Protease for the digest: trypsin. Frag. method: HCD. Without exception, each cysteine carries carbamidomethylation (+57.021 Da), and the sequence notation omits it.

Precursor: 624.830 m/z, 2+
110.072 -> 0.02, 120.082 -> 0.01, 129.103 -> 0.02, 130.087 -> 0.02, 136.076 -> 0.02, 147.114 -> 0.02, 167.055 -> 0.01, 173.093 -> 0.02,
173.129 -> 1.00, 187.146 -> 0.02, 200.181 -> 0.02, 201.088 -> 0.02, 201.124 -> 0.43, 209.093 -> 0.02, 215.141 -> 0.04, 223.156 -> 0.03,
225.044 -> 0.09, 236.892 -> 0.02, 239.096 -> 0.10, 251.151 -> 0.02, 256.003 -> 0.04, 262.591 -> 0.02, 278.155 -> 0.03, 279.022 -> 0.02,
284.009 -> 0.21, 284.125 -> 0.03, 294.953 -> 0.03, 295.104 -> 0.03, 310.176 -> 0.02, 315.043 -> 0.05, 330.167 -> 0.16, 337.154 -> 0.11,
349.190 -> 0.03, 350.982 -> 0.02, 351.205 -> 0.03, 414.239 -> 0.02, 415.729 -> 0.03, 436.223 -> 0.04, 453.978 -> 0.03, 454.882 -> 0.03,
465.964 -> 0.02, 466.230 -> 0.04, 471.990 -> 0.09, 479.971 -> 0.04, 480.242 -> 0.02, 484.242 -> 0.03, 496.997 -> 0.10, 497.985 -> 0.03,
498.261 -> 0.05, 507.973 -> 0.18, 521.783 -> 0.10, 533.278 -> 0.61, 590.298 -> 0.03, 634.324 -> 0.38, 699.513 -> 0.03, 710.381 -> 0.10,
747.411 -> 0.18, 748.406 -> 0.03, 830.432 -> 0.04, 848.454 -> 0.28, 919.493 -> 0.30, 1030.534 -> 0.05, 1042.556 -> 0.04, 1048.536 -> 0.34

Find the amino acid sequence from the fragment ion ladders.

The neutral mass is 1247.645 Da for the 2+ precursor at m/z 624.830.

Here is the y series, read from the C-terminus and starting from water plus a proton (19.018):
y1 147.114: +128.096 = K
y2 278.155: +131.041 = M
y3 349.190: +71.035 = A
y4 436.223: +87.033 = S
y5 533.278: +97.055 = P
y6 634.324: +101.046 = T
y7 747.411: +113.087 = L/I
y8 848.454: +101.043 = T
y9 919.493: +71.039 = A
y10 1048.536: +129.043 = a gap consistent with E
From the last y ion to the whole peptide (MH+): 200.12 = possibly L/I + S, or T + V (order not shown)

b-ion series, N-terminus onward, starting at 1.007 (a proton):
b2 201.124: +200.117 = possibly L/I + S, or T + V (order not shown)
b3 330.167: +129.043 = a gap consistent with E

That gives [200.117][129.043]ATLTPSAMK; these steps do not settle the rest. Leu and Ile weigh the same, so both are written L.

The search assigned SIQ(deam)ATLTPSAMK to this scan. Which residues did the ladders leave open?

200.117: SI, 200.116 by calculation
129.043: Q(deam), 129.043 by calculation
The whole peptide comes to 1247.643 Da, against 1247.645 measured.

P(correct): 99%
Peak assignments:
* 129.103 = y1-H2O
* 130.087 = y1-NH3
* 147.114 = y1
* 173.093 = int. AT
* 173.129 = a2
* 187.146 = int. TL-CO
* 201.088 = int. Q(deam)A
* 201.124 = b2
* 215.141 = int. TL
* 278.155 = y2
* 330.167 = b3
* 349.190 = y3
* 415.729 = y8-H2O++
* 436.223 = y4
* 484.242 = b5-H2O
* 533.278 = y5
* 634.324 = y6
* 747.411 = y7
* 848.454 = y8
* 919.493 = y9
* 1030.534 = y10-H2O
* 1048.536 = y10